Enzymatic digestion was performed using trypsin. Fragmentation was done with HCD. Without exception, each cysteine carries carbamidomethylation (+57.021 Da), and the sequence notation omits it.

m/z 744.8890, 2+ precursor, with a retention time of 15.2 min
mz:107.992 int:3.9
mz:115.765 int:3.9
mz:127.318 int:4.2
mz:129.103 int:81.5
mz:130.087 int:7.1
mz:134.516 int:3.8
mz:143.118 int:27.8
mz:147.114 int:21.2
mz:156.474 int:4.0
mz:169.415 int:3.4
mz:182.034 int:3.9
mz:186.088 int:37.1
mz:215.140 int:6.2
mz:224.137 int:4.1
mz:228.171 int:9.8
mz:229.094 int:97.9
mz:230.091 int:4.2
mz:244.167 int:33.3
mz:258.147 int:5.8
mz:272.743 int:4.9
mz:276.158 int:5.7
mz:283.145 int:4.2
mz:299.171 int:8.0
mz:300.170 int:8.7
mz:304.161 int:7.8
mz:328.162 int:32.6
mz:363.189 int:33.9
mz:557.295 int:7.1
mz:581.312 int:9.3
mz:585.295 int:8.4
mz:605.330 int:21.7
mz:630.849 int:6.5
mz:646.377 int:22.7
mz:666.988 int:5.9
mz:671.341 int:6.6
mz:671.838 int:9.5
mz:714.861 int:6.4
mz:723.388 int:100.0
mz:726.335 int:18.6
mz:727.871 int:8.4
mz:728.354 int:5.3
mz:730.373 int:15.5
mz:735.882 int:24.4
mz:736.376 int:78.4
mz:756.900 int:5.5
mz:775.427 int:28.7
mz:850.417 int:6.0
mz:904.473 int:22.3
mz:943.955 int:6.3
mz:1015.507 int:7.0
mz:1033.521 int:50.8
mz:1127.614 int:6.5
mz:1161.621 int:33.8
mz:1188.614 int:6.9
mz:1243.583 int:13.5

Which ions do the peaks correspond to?
147.11: y1 +K; 276.16: y2 +E; 363.19: y3 +S; 605.33: y5 +NK; 775.43: y7 +GI; 904.47: y8 +E; 1033.52: y9 +E; 1161.62: y10 +K; 581.31: y10^2+; 630.85: y11^2+ +V; 229.09: b2 +[Carbamyl]-GQ; 328.16: b3 +V; 585.30: b5 +KE; 671.84: b12^2+; 129.10: y1-H2O; 130.09: y1-NH3; 258.15: y2-H2O; 1015.51: y9-H2O; 300.17: a3; 735.88: precursor-H2O^2+; 736.38: precursor-NH3^2+; 228.17: int VK

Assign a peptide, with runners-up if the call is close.
[Carbamyl]-GQVKEEGINKSEK
ID confidence: confident, 99%
Alternatives: n/a

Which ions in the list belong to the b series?
b2, b3, b5 and b12.

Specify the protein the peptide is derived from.
Poly [ADP-ribose] polymerase 1 (PARP1, P09874), residues 509 to 521.

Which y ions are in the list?
y1, y2, y3, y5, y7, y8, y9, y10 and y11.